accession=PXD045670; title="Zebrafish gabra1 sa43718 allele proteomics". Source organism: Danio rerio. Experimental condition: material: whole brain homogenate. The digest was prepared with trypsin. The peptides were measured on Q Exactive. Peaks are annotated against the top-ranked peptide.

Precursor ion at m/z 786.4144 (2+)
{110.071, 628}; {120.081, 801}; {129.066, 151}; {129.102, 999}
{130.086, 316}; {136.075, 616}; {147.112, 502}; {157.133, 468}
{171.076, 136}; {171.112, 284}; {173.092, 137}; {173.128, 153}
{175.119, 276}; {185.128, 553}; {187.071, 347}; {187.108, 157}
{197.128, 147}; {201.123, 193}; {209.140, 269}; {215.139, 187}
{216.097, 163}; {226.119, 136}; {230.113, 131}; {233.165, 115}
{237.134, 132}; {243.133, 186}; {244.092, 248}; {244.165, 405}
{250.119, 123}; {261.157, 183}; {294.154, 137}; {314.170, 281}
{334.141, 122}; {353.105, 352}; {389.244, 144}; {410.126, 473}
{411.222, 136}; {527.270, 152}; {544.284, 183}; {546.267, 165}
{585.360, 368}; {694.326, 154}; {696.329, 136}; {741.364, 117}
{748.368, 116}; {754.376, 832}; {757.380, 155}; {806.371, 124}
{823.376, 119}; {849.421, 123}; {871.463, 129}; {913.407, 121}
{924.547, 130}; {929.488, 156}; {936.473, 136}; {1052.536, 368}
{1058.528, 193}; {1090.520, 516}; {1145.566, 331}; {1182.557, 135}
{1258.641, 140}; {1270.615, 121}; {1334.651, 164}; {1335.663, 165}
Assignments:
mz,ion
147.112,y1 +K
389.244,y3 +IE
585.360,y5 +PV
929.488,y8 +ENT
1058.528,y9 +E
1145.566,y10 +S
1258.641,y11 +L
185.128,b2 +AL
314.170,b3 +E
129.102,y1-H2O
130.086,y1-NH3
157.133,a2
Interpretation: ALELSEENTPVIEK, almost certain
Modified residues: none
Elemental formula: C68H114N16O26
Monoisotopic mass: 1570.8090 Da
Share of listed intensity explained: 27%
From protein: Uncharacterized protein srcap isoform X1 (srcap, A0AC58GY09)
Residues: 3014-3027
Neutral mass: 1570.814 Da
Stretches of unproven order: A1-L2, E7-T9, P10-V11, I12-E13